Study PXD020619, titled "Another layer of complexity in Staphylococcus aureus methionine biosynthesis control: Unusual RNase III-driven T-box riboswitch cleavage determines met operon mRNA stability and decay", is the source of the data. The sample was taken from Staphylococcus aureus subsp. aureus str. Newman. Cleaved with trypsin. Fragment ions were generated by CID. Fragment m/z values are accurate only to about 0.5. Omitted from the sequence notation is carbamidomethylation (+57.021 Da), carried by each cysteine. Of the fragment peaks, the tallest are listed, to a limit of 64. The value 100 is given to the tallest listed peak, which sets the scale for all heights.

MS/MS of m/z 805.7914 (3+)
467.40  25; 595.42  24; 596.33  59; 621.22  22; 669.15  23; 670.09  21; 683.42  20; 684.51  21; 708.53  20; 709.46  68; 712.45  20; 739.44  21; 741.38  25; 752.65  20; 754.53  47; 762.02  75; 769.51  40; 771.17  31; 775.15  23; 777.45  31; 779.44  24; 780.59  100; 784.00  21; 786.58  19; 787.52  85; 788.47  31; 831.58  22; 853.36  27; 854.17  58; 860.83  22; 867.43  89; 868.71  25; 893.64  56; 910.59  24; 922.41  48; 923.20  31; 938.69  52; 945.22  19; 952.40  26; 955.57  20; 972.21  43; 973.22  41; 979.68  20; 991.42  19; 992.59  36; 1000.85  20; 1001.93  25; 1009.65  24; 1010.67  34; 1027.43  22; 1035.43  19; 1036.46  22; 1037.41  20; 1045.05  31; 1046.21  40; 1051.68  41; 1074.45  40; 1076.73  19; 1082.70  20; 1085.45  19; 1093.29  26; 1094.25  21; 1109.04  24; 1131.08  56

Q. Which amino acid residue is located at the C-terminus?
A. K, lysine.

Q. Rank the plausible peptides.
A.
* VVQDQIALAINEEVLALEAAGIK[Label:13C(6)15N(2)], 99%

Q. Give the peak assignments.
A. 780.59 is y8, 867.43 is b8 or y17++, 762.02 is b14++, 709.46 is y7, 596.33 is y6, 854.17 is b16++, 893.64 is y9, 1131.08 is b22++, 938.69 is b9, 754.53 is b7, 1051.68 is b10, 1046.21 is b20++, 1074.45 is b21++, 992.59 is y10, 1010.67 is b19++, 1045.05 is y20++, 467.40 is y5, 910.59 is b17++ or a9, 1109.04 is y21++, 775.15 is y15++, 831.58 is y16++, 739.44 is y14++, 712.45 is b13++, 683.42 is b6

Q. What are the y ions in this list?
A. y5, y6, y7, y8, y9, y10, y14, y15, y16, y20 and y21.

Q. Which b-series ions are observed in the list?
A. b6, b7, b9, b10, b13, b14, b16, b19, b20, b21 and b22.

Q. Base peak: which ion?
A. The peak at m/z 780.59 is assigned to y8, which represents the last 8 residues (ALEAAGIK), charge 1+.